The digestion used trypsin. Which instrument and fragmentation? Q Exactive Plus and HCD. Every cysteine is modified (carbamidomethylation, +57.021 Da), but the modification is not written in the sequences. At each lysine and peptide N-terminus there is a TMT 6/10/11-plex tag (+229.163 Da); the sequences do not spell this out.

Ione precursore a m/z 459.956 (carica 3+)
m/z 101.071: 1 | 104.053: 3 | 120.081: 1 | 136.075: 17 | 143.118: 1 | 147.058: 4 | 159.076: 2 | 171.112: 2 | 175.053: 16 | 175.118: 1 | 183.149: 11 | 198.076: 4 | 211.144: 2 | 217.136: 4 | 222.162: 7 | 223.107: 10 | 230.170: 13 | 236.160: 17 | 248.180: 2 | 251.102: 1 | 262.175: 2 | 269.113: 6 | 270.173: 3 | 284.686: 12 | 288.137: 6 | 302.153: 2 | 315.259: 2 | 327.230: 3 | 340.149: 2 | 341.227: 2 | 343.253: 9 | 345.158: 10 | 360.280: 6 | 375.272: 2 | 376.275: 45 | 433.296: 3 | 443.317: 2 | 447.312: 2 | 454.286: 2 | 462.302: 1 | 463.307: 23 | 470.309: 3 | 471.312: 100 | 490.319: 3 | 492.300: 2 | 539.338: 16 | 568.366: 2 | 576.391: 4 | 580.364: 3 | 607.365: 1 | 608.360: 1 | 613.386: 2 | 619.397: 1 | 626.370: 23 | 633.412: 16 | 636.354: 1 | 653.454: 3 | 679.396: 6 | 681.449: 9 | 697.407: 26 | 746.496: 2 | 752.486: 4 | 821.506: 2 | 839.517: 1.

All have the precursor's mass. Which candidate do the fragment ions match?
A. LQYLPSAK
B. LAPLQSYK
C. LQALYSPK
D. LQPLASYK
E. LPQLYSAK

Candidate D: LQPLASYK. Matched b and y ions by option: 4 for A, 7 for B, 3 for C, 11 for D and 6 for E.

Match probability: 99%
Assigned peaks:
- 471.312: b2
- 376.275: y1
- 697.407: y4
- 626.370: y3
- 136.075: immonium Y
- 539.338: y2
- 230.170: tag ion
- 183.149: int PL-CO
- 223.107: int SY-CO
- 343.253: b1
- 681.449: b4
- 679.396: y4-H2O
- 752.486: b5
- 653.454: a4
- 270.173: y2^2+
- 443.317: a2
- 159.076: int AS
- 315.259: a1
- 821.506: b6-H2O
- 211.144: int PL
- 568.366: b3
- 608.360: y3-H2O
- 251.102: int SY
- 839.517: b6
- 101.071: immonium Q